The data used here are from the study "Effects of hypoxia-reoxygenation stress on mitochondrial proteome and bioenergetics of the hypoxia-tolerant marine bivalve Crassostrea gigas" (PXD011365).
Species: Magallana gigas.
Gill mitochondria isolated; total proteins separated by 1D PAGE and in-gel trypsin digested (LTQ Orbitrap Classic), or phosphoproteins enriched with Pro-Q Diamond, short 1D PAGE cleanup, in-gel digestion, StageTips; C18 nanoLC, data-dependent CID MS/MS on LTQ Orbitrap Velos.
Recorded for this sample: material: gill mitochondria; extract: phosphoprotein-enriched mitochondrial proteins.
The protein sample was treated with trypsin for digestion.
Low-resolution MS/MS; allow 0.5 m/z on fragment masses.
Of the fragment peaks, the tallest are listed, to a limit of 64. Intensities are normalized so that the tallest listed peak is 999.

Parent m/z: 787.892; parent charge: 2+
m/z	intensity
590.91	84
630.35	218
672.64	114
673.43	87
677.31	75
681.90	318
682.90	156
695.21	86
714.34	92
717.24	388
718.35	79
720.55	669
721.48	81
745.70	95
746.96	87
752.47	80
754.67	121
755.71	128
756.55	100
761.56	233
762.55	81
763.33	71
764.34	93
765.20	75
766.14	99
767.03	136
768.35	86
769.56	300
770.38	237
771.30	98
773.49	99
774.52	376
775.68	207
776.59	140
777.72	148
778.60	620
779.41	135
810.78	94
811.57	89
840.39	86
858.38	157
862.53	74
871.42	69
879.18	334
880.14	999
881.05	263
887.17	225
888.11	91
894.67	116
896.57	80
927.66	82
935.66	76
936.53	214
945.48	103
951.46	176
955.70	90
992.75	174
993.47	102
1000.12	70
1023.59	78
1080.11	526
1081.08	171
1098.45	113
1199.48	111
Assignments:
- 630.35: y_6
- 717.24: y_7
- 951.46: y_9
- 1098.45: y_10
- 1199.48: y_11
- 681.90: y_12^2
- 695.21: b_6
- 858.38: b_7
- 945.48: b_8
- 862.53: y_8-H2O
- 677.31: b_6-H2O
- 840.39: b_7-H2O
- 778.60: prec-H2O^2
- 718.35: y_7 M+1
Candidate: LVYTM[+15.9949]AYSPDGTLK, 99%
Theoretical neutral mass: 1573.7698 Da
Bond coverage: 7 of 13
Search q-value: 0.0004
Residues the ladder does not order: L1-V2, P9-K14